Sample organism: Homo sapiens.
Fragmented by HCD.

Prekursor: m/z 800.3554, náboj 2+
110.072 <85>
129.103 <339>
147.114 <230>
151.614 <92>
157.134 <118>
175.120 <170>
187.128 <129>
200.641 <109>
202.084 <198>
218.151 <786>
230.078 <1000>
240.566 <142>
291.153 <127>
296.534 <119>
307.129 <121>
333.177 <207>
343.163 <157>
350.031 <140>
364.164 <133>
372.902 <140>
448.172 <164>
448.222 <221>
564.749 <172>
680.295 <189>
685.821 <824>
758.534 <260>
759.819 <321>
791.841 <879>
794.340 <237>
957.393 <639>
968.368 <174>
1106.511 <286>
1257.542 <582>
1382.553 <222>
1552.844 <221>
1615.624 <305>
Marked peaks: 147.114 is y1+, 218.151 is y2+, 333.177 is y3+, 680.295 is y6+, 794.340 is y7+, 1257.542 is y11+, 685.821 is y12++, 230.078 is b2+, 343.163 is b3+, 1382.553 is b12+, 129.103 is y1-H2O+, 202.084 is a2+, 791.841 is prec-NH3++
Putative peptide: NDLGDKYNSMEDAK
Chance of being right: 99%
Mods: none; Theoretical neutral mass: 1598.6883 Da; Precursor mass error: +5.0 ppm; Explained intensity: 57%; Bonds covered: 7 of 13